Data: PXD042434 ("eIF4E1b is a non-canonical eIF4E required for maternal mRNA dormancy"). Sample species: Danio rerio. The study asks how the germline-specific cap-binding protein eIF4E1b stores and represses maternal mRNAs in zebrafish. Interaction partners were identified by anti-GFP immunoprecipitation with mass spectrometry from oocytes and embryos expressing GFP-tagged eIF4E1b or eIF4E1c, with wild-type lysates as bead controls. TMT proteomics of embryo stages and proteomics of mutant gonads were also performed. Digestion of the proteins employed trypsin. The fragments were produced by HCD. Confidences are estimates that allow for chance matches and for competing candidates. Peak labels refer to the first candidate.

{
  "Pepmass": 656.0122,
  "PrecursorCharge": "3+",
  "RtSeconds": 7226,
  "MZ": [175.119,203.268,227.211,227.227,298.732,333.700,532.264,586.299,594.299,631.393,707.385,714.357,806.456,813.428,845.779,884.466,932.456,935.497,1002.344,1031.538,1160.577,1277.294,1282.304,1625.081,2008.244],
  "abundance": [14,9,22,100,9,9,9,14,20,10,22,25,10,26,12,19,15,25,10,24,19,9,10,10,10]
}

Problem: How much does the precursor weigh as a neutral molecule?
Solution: 1965.015 Da, from (m/z − 1.00728) × 3.

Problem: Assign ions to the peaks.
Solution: y1 = 175.119, y4 = 586.299, b5 = 594.299, b6 = 707.385, y5 = 714.357, b7 = 806.456, y6 = 813.428, y7 = 884.466, b8 = 935.497, y8 = 1031.538, y9 = 1160.577

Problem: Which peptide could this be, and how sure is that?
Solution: QRPPDLVEFAVQYFTR, 0.99

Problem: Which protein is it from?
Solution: cAMP-dependent protein kinase type II-alpha regulatory subunit (prkar2aa, A9C3T0), residues 23 to 38.